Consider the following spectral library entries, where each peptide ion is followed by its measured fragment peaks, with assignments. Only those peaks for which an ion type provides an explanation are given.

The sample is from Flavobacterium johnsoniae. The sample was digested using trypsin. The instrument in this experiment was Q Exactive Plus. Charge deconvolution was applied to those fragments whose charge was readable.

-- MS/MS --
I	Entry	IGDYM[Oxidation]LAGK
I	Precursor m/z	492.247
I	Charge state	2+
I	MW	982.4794
        Peak          m/z    intensité  attribution
===================================================
           1      870.402          230           y8
           2      813.381           40           y7
           3      806.401          154     y8-CH4SO
           4      275.171           47           y3
           5      171.113           57           b2
           6      147.113           90           y1
           7      143.117           70           a2
           8      136.076          121   immonium Y
           9      130.086           47       y1-NH3
          10      129.102          226       y1-H2O
          11       88.040           39   immonium D
          12       86.097         1000 immonium L/I
          13       84.081          193 immonium K-NH3
Certainty: almost certain

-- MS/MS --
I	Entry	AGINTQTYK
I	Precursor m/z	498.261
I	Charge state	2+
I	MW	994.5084
        Peak          m/z    intensité  attribution
===================================================
           1      924.467           50           y8
           2      867.445           25           y7
           3      754.372          388           y6
           4      737.346           85       y6-NH3
           5      736.360           44       y6-H2O
           6      640.329          113           y5
           7      411.224           56           y3
           8      310.175           47           y2
           9      171.112           37      int(GI)
          10      147.113          166           y1
          11      143.117           72   int(GI-CO)
          12      136.075          140   immonium Y
          13      130.086          157       y1-NH3
          14      129.102          265       y1-H2O
          15      129.066           48           b2
          16      101.071          115           a2
          17       87.056           68   immonium N
          18       86.097         1000 immonium L/I
          19       84.081          262 immonium K-NH3
          20       84.045           37 immonium Q-NH3
          21       74.061           53   immonium T
Certainty: almost certain